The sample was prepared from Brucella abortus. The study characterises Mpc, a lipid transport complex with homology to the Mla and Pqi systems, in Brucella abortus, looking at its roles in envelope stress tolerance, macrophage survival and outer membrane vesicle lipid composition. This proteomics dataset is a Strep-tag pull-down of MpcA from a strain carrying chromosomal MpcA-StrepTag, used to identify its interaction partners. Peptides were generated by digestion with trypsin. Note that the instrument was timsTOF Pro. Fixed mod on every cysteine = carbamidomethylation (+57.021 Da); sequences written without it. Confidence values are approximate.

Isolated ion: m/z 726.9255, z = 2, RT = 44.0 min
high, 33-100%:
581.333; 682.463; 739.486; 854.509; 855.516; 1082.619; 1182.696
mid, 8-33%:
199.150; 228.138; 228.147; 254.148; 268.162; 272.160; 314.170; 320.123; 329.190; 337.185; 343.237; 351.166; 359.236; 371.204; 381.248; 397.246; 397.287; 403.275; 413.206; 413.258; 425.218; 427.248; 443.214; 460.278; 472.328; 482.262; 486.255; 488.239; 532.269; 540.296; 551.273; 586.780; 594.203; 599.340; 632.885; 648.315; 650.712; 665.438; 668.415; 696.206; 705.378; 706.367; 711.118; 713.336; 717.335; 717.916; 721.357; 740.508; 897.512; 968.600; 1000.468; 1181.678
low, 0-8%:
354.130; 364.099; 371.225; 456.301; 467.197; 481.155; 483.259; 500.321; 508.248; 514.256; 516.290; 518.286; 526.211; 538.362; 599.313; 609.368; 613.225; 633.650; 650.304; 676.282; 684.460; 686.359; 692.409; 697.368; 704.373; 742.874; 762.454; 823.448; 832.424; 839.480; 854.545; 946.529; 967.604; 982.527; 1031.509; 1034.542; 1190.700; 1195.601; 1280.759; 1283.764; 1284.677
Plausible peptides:
- ATVVDLDGPLLLAR 0.99
Modifications: none | Molecular formula: C65H113N17O20 | Calculated monoisotopic mass: 1451.8348 Da | Intensity explained: 41% | Protein's organism: Brucella abortus | Precursor neutral mass: 1451.836 Da | Order not fixed by the main ion series: A1-T2, P9-L10, L12-R14
Assignments: y2-18 (228.15), b3-18 (254.15), b3 (272.16), int. VVD (314.17), y3 (359.24), b4 (371.23), int. GPLL (381.25), int. VDLD (443.21), y4 (472.33), b5 (486.26), b6-18 (581.33), b6 (599.34), y6-17 (665.44), y6 (682.46), precursor-18^2 (717.92), y7 (739.49), y8 (854.51), y9 (967.60), y10 (1082.62), y11 (1181.68), y12 (1280.76)